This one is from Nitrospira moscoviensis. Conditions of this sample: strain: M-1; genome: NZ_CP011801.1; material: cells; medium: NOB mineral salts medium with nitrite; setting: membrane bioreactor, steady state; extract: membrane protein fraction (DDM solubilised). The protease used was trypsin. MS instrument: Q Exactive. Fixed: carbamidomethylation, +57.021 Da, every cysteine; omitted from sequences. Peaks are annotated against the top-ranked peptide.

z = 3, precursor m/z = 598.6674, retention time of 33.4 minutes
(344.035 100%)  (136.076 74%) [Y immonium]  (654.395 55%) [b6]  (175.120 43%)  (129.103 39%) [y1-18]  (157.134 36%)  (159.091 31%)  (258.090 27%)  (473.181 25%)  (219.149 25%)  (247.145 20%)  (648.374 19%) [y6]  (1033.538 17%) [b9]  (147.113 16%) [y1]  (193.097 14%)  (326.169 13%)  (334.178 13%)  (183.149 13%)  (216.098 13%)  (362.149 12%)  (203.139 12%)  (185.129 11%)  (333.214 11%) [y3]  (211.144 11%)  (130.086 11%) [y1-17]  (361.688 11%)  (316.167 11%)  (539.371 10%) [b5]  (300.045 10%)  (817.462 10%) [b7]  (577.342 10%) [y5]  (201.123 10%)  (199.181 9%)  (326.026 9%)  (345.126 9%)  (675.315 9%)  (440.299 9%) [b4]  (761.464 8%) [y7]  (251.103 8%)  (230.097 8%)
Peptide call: RLLGVDYTDIAMLSVK (almost certain, 99%)
Formula: C80H136N20O24S
Monoisotopic mass: 1792.9757 Da
Mass error: +2.6 ppm
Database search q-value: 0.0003
Protein match: DUF4340 domain-containing protein (NITMOv2_1172, A0A0K2G9H5)
Residues: 317-332
Taxon: Nitrospira moscoviensis
Neutral mass: 1792.980 Da
Residues the ladder does not order: R1-G4, T8-D9, M12-L13, S14-V15